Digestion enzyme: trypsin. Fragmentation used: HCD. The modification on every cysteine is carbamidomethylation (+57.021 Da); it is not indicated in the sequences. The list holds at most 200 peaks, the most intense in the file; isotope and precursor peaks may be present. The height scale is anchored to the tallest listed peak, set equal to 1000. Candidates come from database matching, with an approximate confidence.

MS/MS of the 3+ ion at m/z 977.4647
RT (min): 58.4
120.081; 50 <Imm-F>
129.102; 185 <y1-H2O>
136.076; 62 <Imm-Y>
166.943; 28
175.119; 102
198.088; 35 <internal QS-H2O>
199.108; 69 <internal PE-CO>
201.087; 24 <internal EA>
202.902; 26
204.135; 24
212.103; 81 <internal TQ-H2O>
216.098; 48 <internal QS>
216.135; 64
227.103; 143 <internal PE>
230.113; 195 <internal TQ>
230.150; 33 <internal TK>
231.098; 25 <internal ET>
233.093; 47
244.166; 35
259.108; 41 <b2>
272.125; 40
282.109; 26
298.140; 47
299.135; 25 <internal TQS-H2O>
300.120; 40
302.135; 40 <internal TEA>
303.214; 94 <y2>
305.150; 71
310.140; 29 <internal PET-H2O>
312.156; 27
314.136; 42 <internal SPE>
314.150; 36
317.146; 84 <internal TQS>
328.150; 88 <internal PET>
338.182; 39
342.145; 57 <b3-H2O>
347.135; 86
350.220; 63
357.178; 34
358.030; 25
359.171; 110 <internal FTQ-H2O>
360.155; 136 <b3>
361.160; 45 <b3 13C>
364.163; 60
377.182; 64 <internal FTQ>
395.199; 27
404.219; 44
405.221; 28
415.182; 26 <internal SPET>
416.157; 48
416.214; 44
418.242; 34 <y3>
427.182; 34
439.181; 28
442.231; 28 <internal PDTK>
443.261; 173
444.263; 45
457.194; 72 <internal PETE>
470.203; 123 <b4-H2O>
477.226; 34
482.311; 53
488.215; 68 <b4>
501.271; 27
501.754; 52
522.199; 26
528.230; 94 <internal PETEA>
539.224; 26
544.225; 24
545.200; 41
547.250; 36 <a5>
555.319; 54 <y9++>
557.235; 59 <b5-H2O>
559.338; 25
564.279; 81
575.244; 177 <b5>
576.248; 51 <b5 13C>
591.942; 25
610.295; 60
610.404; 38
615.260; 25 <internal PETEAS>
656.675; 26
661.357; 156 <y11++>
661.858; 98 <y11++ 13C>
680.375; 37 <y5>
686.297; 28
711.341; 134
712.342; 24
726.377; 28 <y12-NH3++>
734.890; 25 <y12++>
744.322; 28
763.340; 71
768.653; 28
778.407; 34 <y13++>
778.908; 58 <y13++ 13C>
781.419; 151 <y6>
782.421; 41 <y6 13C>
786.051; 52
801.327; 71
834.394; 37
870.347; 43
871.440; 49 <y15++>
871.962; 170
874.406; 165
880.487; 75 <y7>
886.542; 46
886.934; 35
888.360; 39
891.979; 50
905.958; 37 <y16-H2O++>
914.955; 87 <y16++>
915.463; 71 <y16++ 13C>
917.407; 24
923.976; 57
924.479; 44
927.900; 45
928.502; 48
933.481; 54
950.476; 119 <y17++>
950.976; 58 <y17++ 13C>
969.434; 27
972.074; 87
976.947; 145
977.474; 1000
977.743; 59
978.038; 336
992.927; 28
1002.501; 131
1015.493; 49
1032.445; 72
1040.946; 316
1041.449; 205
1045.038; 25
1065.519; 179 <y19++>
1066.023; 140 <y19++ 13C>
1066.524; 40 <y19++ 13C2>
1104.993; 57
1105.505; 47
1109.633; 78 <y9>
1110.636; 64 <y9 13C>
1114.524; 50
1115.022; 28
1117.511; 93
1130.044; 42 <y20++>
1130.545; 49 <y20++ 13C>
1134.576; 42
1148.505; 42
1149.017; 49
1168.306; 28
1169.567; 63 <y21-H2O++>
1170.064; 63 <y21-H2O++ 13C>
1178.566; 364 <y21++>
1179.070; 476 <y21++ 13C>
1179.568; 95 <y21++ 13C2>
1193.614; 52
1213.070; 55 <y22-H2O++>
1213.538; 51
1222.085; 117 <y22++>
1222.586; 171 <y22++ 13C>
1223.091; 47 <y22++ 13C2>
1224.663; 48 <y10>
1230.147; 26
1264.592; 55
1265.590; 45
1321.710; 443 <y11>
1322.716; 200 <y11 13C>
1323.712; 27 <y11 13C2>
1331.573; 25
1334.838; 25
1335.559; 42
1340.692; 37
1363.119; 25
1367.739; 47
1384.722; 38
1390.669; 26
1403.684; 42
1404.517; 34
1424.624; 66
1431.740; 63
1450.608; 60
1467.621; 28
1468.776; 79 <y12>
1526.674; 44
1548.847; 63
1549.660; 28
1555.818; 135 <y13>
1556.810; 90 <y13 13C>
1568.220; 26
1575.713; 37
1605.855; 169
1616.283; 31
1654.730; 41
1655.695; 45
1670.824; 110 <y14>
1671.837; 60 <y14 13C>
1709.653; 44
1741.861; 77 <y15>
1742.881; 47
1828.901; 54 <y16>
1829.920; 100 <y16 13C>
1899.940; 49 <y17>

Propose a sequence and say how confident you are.
[-17.0265]-QFTQSPETEASADSFPDTKVTYVDRK
Est. probability: 0.99

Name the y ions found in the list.
y2, y3, y5, y6, y7, y9, y10, y11, y12, y13, y14, y15, y16, y17, y19, y20, y21 and y22.

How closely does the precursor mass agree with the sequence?
By calculation the m/z is 977.4612, which means an error of +3.6 ppm.

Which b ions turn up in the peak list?
b2, b3, b4 and b5.